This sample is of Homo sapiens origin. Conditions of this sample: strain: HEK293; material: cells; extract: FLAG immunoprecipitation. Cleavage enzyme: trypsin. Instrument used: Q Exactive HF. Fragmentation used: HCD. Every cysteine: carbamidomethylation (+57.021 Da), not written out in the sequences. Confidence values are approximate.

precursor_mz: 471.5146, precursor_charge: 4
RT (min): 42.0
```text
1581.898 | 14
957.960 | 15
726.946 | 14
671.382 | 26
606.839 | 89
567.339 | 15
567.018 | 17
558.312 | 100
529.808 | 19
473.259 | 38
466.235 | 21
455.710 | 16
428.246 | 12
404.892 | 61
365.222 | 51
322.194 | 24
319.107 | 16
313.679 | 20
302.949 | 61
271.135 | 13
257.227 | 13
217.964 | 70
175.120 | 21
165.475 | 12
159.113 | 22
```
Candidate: KGEKDIPGLTDTTVPRR [very likely, 90%]
Mods: none
Theoretical neutral mass: 1882.0272 Da
Matched intensity: 54%
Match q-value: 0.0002
From protein: Small ribosomal subunit protein eS6 (RPS6, P62753)
Residues: 116-132
Taxon: Homo sapiens
Measured neutral mass: 1882.029 Da
Order not shown by the fragments: K1-I6, T10-D11, T12-R16
Assigned peaks:
558.312	y10++
606.839	y11++
404.892	y11+++
365.222	y6++
473.259	y8++
671.382	b6+
175.120	y1+
529.808	y9++
271.135	b5-NH3++